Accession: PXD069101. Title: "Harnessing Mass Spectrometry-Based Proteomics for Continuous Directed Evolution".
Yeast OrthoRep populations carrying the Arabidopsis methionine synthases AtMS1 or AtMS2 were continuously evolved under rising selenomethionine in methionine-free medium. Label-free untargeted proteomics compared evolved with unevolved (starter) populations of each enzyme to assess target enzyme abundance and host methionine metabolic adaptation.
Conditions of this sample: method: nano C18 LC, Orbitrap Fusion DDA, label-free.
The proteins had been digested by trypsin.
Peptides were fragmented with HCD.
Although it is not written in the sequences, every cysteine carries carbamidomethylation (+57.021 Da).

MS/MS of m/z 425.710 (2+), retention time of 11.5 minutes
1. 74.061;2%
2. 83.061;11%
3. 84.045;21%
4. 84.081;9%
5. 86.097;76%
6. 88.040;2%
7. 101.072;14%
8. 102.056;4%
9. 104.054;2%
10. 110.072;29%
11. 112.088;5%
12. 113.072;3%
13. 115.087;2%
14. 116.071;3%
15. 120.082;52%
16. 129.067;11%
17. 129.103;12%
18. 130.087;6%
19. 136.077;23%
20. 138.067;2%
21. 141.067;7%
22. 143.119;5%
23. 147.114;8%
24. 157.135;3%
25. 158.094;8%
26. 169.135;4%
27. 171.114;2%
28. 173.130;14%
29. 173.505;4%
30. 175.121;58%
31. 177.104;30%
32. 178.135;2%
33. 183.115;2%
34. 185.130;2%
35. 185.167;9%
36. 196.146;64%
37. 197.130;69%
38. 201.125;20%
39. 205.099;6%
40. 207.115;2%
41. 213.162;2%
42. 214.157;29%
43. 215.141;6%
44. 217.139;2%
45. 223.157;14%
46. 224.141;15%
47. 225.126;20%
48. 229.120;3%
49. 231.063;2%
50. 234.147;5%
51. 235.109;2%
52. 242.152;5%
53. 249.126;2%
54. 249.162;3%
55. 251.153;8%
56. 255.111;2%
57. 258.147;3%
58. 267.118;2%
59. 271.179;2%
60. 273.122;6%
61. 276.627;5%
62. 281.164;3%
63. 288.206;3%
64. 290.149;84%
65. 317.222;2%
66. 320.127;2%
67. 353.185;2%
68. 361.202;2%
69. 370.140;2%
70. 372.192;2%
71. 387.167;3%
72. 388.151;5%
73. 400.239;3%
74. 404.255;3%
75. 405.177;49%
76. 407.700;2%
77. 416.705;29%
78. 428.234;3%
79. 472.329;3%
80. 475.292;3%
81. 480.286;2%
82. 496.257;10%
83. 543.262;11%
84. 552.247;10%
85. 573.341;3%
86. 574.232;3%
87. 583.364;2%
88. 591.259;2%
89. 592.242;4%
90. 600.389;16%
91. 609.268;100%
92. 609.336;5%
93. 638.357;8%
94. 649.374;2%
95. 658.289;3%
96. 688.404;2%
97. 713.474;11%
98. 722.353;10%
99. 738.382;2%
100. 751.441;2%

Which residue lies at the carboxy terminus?
Arginine, i.e. R.

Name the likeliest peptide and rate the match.
QLGFDDR
ID confidence: very strong

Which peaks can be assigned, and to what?
84.05 = imm. Q-NH3; 86.10 = imm. L/I; 88.04 = imm. D; 101.07 = a_1; 112.09 = imm. R-NH3; 120.08 = imm. F; 143.12 = int LG-CO; 158.09 = y_1-NH3; 171.11 = int LG; 175.12 = y_1; 177.10 = int GF-CO; 205.10 = int GF; 214.16 = a_2; 224.14 = b_2-H2O; 225.13 = b_2-NH3; 231.06 = int DD; 242.15 = b_2; 271.18 = a_3; 273.12 = y_2-NH3; 276.63 = y_4 2+; 281.16 = b_3-H2O; 290.15 = y_2; 320.13 = int GFD; 387.17 = y_3-H2O; 388.15 = y_3-NH3; 405.18 = y_3; 416.71 = prec-H2O 2+; 428.23 = b_4-H2O; 543.26 = b_5-H2O; 552.25 = y_4; 591.26 = y_5-H2O; 592.24 = y_5-NH3; 609.27 = y_5; 658.29 = b_6-H2O; 722.35 = y_6

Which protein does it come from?
Multifunctional protein URA2 (URA2, P07259), residues 915 to 921.

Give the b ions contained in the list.
b2.